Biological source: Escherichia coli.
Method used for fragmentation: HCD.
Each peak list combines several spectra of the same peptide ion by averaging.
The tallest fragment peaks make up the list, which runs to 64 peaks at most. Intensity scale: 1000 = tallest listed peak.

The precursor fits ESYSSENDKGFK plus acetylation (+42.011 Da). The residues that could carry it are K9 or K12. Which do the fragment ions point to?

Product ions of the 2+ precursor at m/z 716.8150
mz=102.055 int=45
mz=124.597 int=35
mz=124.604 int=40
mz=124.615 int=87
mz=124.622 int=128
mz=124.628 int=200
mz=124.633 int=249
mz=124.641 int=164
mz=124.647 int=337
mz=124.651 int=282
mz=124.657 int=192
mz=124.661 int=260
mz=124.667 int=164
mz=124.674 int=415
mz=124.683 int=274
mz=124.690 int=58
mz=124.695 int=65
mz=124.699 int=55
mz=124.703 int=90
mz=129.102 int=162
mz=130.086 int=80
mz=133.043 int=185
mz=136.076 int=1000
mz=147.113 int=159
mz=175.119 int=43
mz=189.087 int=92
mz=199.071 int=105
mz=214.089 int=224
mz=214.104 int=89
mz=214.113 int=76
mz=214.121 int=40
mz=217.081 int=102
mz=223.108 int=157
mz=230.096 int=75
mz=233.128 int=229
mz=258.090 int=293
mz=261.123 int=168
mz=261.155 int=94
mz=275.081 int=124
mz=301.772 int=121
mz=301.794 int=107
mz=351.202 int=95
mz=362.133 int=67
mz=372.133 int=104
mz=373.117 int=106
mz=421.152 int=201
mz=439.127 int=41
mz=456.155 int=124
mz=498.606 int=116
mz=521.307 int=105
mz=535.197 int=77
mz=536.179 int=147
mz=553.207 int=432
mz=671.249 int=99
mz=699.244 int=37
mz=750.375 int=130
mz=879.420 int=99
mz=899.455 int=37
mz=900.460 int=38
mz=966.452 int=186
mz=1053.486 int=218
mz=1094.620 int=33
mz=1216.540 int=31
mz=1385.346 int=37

The site of modification is K9; the peptide is ESYSSENDK[+42.0106]GFK. Take y1+ at 147.113 and y3+ at 351.202: this evidence fits K9 and not K12.

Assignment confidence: confident, 99%
Identified fragments:
* 147.113 = y1+
* 351.202 = y3+
* 521.307 = y4+
* 750.375 = y6+
* 879.420 = y7+
* 966.452 = y8+
* 1053.486 = y9+
* 1216.540 = y10+
* 217.081 = b2+
* 129.102 = y1-H2O+
* 130.086 = y1-NH3+
* 199.071 = b2-H2O+
* 362.133 = b3-H2O+
* 102.055 = a1+
* 189.087 = a2+
* 136.076 = Y immonium